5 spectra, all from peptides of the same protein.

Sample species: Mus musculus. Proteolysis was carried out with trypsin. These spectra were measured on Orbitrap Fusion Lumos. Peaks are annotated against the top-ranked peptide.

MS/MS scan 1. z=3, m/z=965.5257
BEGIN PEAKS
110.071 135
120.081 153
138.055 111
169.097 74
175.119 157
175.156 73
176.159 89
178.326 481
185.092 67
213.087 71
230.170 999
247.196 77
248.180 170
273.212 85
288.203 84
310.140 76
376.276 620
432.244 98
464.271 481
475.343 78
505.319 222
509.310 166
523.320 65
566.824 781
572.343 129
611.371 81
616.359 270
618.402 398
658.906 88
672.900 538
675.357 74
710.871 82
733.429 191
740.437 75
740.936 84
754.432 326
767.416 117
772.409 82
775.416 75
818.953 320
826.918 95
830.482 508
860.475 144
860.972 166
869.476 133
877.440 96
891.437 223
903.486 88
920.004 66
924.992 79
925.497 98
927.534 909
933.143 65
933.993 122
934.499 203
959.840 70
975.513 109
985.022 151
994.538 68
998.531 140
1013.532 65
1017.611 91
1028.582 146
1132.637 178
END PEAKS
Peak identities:
376.276 y1 +K(+229.16)
505.319 y2 +E
618.402 y3 +L
733.429 y4 +D
830.482 y5 +P
927.534 y6 +P
464.271 y6(2+)
1028.582 y7 +T
432.244 b1 +(+229.16)-W(+15.99)
1017.611 b4 +LK(+229.16)D
509.310 b4(2+)
1132.637 b5 +D
566.824 b5(2+)
616.359 b6(2+) +V
672.900 b7(2+) +L
754.432 b8(2+) +Y
818.953 b9(2+) +E
869.476 b10(2+) +T
933.993 b11(2+) +E
860.475 b10-H2O(2+)
860.972 b10-NH3(2+)
924.992 b11-H2O(2+)
975.513 b12-H2O(2+)
185.092 internal PD-CO
213.087 internal PD
310.140 internal PPD
230.170 intact tag
925.497 b11-H2O(2+) M+1
934.499 b11(2+) M+1
Best candidate: (+229.16)-W(+15.99)LK(+229.16)DDVLYETETPPDLEK(+229.16)
Confidence: 90%
Lower-ranked matches: none close

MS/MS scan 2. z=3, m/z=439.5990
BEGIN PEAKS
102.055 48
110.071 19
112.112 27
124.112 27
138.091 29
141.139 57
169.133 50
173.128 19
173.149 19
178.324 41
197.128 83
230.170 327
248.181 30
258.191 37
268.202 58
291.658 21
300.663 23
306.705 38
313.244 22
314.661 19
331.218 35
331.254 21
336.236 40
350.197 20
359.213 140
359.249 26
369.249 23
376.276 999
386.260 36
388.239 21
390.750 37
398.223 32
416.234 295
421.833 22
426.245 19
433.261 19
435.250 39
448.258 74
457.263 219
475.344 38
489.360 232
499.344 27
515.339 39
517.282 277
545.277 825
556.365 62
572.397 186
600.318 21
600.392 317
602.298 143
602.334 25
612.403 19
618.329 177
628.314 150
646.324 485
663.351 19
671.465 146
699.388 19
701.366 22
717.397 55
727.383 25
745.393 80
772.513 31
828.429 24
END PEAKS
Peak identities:
376.276 y1 +K(+229.16)
489.360 y2 +L
572.397 y3 +T(-18.01)
671.465 y4 +V
336.236 y4(2+)
772.513 y5 +T
359.213 b1 +(+229.16)-E
416.234 b2 +G
545.277 b3 +E
646.324 b4 +T
745.393 b5 +V
828.429 b6 +T(-18.01)
359.249 y1-NH3
398.223 b2-H2O
628.314 b4-H2O
727.383 b5-H2O
331.218 a1
388.239 a2
517.282 a3
618.329 a4
717.397 a5
169.133 internal T(-18.01)L-CO
197.128 internal T(-18.01)L
102.055 immonium E
230.170 intact tag
Best candidate: (+229.16)-EGETVT(-18.01)LK(+229.16)
Confidence: 90%
Lower-ranked matches: none close

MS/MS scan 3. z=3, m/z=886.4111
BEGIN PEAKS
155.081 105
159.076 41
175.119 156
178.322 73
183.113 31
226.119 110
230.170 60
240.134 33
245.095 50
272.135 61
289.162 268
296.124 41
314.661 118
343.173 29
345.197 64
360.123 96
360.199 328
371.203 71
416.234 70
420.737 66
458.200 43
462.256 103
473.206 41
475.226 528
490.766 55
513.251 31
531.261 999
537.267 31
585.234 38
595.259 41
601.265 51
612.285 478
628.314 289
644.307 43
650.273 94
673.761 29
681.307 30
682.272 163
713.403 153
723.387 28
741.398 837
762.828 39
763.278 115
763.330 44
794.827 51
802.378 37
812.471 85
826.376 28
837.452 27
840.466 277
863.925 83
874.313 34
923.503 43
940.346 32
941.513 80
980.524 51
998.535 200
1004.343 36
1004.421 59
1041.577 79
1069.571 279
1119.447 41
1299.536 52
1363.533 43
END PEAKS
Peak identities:
175.119 y1 +R
289.162 y2 +N
360.199 y3 +A
475.226 y4 +D
612.285 y5 +H
763.278 y6 +C(+47.98)
1004.421 y8 +LQ
1119.447 y9 +D
1363.533 y11 +PM(+15.99)
682.272 y11(2+)
794.827 y14(2+) +PGA
345.197 b1 +(+229.16)-D
416.234 b2 +A
531.261 b3 +D
628.314 b4 +P
741.398 b5 +L
840.466 b6 +V
941.513 b7 +T
998.535 b8 +G
1069.571 b9 +A
272.135 y2-NH3
343.173 y3-NH3
458.200 y4-NH3
595.259 y5-NH3
874.313 y7-NH3
1299.536 y11-CH4SO
650.273 y11-CH4SO(2+)
673.761 y11-NH3(2+)
762.828 y14-CH4SO(2+)
513.251 b3-H2O
723.387 b5-H2O
923.503 b7-H2O
980.524 b8-H2O
713.403 a5
812.471 a6
1041.577 a9
155.081 internal PG
159.076 internal TG
226.119 internal GAP
245.095 internal PM(+15.99)
360.123 internal PM(+15.99)D
473.206 internal PM(+15.99)DL
585.234 internal PGAPM(+15.99)D
601.265 internal PM(+15.99)DLQ
230.170 intact tag
763.330 y14-CH4SO(2+) M+1
Best candidate: (+229.16)-DADPLVTGAPGAPM(+15.99)DLQC(+47.98)HDANR
Confidence: 90%
Lower-ranked matches: none close

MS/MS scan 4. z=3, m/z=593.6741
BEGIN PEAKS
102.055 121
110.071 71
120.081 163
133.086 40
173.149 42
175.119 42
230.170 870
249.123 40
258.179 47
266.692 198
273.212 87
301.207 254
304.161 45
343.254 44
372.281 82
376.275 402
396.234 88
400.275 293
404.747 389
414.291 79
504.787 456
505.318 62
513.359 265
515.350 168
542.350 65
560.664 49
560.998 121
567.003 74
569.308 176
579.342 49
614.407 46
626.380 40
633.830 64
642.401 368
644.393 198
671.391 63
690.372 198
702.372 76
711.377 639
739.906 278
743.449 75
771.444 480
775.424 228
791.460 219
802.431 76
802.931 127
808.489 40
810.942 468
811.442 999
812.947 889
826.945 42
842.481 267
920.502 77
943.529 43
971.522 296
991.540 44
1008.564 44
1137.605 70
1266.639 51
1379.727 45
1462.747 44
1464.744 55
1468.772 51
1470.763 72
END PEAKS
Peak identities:
376.275 y1 +K(+229.16)
266.692 y2(2+) +R
808.489 y4 +FQ(+0.98)
404.747 y4(2+)
1008.564 y6 +AE
504.787 y6(2+)
1137.605 y7 +E
569.308 y7(2+)
633.830 y8(2+) +E
1379.727 y9 +L
690.372 y9(2+)
739.906 y10(2+) +V
301.207 b1 +(+229.16)-A
400.275 b2 +V
513.359 b3 +L
642.401 b4 +E
771.444 b5 +E
842.481 b6 +A
971.522 b7 +E
702.372 b10(2+) +FQ(+0.98)R
515.350 y2-NH3
258.179 y2-NH3(2+)
644.393 y3-NH3
791.460 y4-NH3
396.234 y4-NH3(2+)
920.502 y5-NH3
991.540 y6-NH3
273.212 a1
372.281 a2
614.407 a4
743.449 a5
943.529 a7
102.055 immonium E
120.081 immonium F
230.170 intact tag
Best candidate: (+229.16)-AVLEEAEFQ(+0.98)RK(+229.16)
Confidence: 99%
Lower-ranked matches: none close

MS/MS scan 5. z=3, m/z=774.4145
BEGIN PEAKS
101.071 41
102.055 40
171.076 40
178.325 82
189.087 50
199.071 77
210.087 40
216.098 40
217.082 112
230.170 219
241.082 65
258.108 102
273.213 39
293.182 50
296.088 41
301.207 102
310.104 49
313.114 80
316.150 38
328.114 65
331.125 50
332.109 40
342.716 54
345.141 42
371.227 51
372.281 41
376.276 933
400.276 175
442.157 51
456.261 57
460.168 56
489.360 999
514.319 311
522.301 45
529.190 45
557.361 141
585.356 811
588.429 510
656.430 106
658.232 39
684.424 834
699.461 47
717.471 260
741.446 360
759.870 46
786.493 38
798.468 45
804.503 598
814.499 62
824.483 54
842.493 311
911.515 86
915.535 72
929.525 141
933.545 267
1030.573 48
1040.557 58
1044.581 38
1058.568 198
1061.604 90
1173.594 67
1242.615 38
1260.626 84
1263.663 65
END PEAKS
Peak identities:
376.276 y1 +K(+229.16)
489.360 y2 +I
588.429 y3 +V
717.471 y4 +E
804.503 y5 +S
933.545 y6 +E
1061.604 y7 +Q
1263.663 y9 +N(+0.98)S
301.207 b1 +(+229.16)-A
400.276 b2 +V
514.319 b3 +N
585.356 b4 +A
684.424 b5 +V
741.446 b6 +G
842.493 b7 +T
929.525 b8 +S
1058.568 b9 +E
1173.594 b10 +N(+0.98)
1260.626 b11 +S
699.461 y4-H2O
786.493 y5-H2O
915.535 y6-H2O
1044.581 y7-NH3
522.301 y7-H2O(2+)
824.483 b7-H2O
911.515 b8-H2O
1040.557 b9-H2O
1242.615 b11-H2O
273.213 a1
372.281 a2
557.361 a4
656.430 a5
814.499 a7
1030.573 a9
171.076 internal TS-H2O
189.087 internal TS
199.071 internal SE-H2O
216.098 internal SQ
217.082 internal SE
258.108 internal QE
313.114 internal N(+0.98)SQ-H2O
316.150 internal SEV
331.125 internal N(+0.98)SQ
332.109 internal SEN(+0.98)
345.141 internal SQE
460.168 internal EN(+0.98)SQ
101.071 immonium Q
102.055 immonium E
230.170 intact tag
Best candidate: (+229.16)-AVNAVGTSEN(+0.98)SQESEVIK(+229.16)
Confidence: 98%
Lower-ranked matches: none close

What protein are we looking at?
Myomesin 2 (Myom2, Q14BI5).

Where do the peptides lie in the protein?
EGETVTLK (291-298), DADPLVTGAPGAPMDLQCHDANR (374-396), AVNAVGTSENSQESEVIK (686-703), AVLEEAEFQRK (1112-1122), WLKDDVLYETETPPDLEK (1163-1180).

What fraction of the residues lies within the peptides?
Sequence coverage is 5% (78 of 1463 residues).